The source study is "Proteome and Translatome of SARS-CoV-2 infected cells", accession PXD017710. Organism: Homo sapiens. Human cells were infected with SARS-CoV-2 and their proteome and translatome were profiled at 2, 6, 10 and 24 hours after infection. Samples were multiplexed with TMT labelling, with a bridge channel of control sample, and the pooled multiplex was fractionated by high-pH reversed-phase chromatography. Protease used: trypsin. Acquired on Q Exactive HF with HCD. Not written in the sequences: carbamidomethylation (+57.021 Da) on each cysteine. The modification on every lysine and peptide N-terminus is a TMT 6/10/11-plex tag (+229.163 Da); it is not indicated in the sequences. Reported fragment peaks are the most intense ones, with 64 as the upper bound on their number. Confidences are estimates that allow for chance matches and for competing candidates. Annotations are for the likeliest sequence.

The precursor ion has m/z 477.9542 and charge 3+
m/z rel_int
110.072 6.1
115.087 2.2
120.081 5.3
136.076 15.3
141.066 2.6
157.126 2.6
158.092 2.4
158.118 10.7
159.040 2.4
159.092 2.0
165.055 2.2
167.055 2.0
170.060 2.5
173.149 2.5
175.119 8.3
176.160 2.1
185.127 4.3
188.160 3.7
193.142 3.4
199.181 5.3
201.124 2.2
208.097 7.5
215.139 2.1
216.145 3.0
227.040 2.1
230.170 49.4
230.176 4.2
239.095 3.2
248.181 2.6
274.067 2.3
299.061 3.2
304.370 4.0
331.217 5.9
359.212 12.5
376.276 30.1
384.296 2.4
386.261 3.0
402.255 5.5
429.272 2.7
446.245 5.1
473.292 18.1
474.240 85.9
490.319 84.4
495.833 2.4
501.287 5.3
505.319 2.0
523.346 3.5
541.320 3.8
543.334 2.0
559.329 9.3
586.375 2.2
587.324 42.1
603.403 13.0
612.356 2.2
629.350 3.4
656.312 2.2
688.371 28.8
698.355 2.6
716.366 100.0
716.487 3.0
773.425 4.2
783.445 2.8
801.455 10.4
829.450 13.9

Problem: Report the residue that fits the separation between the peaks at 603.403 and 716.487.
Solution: gap=113.084; residue=leucine or isoleucine (L/I); residue mass=113.084

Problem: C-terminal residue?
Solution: K, that is, lysine.

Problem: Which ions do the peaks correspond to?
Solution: 376.276: y1, 490.319: y2, 603.403: y3, 716.487: y4, 359.212: b1, 474.240: b2, 587.324: b3, 716.366: b4, 829.450: b5, 473.292: y2-NH3, 586.375: y3-NH3, 698.355: b4-H2O, 331.217: a1, 446.245: a2, 559.329: a3, 688.371: a4, 801.455: a5, 230.170: intact tag

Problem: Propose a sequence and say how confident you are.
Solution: EDLELINK (firm, 99%)

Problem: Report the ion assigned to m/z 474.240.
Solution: m/z: 474.240 | Ion: b2 | Description: the first 2 residues (ED), charge 1+

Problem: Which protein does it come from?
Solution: Mevalonate kinase (MVK, Q03426), residues 180 to 187.